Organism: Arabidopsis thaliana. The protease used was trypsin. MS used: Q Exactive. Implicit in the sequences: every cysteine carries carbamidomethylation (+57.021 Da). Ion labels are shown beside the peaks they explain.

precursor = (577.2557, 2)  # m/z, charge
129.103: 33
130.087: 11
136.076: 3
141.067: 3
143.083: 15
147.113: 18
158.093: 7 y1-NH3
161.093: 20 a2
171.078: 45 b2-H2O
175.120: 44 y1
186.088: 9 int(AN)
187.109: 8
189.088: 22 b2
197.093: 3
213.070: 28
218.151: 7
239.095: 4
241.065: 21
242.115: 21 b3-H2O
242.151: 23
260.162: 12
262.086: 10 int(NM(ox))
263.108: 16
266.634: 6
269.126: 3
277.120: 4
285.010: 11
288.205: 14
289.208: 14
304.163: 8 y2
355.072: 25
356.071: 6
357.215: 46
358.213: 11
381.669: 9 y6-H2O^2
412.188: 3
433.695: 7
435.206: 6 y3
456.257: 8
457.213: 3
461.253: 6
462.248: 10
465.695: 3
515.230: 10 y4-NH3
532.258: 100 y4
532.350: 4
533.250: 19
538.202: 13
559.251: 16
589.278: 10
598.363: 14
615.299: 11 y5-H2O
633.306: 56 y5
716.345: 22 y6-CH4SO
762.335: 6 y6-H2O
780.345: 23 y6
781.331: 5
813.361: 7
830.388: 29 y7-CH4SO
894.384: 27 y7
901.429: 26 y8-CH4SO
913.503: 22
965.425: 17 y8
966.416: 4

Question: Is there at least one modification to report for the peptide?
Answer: Yes. Modification list: oxidation on M5.

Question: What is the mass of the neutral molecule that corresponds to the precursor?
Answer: 1152.497 Da, found by subtracting 1.00728 from the m/z and multiplying the difference by 2.

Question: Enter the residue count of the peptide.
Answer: 10 residues.

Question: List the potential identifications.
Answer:
  STANM(ox)TPMER | 99%

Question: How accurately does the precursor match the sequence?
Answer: Computed m/z 577.2524, giving +5.6 ppm error.